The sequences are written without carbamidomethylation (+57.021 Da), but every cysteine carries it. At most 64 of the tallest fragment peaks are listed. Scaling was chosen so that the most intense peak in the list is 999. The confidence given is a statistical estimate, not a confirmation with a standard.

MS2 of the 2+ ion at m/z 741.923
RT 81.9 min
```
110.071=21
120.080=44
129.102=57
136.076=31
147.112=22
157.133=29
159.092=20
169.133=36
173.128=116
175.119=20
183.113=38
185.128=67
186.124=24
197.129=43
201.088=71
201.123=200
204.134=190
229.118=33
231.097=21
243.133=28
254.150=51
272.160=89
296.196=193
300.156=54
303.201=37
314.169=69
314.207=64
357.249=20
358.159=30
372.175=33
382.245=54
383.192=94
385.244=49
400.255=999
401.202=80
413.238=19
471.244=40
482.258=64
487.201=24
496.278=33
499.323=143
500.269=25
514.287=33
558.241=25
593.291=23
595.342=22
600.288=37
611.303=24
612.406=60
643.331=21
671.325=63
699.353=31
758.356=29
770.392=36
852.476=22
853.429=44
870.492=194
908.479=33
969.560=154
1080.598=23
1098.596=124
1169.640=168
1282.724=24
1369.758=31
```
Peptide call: ISIAEVEEIVPVGK (99%)
Modifications: none
Elemental formula: C67H115N15O22
Share of listed intensity explained: 86%
Bonds covered: 12 of 13
Protein: Succinyl-CoA:3-ketoacid-coenzyme A transferase (A0A7M7LMG6)
Taxon: Nasonia vitripennis
Neutral mass: 1481.831 Da
Residues whose order the peaks leave open: none
Peak annotations:
129.10,y1-H2O
147.11,y1
157.13,IA-CO internal
169.13,VP-CO internal
173.13,a2
183.11,b2-H2O
185.13,IA internal
186.12,y2-H2O
197.13,VP internal
201.09,AE internal
201.12,b2
204.13,y2
229.12,EV internal
243.13,EI internal
254.15,PVG internal
272.16,SIA internal
296.20,b3-H2O
300.16,AEV internal
303.20,y3
314.17,IAE internal
314.21,b3
357.25,a4
358.16,EVE internal
372.18,EEI internal
382.25,y4-H2O
385.24,b4
400.26,y4
401.20,SIAE internal
413.24,IAEV internal
471.24,VEEI internal
487.20,EVEE internal
496.28,b5-H2O
499.32,y5
514.29,b5
595.34,b6-H2O
612.41,y6
852.48,y8-H2O
853.43,b8-H2O
870.49,y8
969.56,y9
1080.60,y10-H2O
1098.60,y10
1169.64,y11
1282.72,y12
1369.76,y13

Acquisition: The specimen is from Nasonia vitripennis. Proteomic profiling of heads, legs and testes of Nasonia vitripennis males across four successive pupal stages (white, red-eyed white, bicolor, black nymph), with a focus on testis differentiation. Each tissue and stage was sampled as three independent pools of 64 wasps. The protein sample was treated with trypsin for digestion. The spectra were recorded on Q Exactive HF.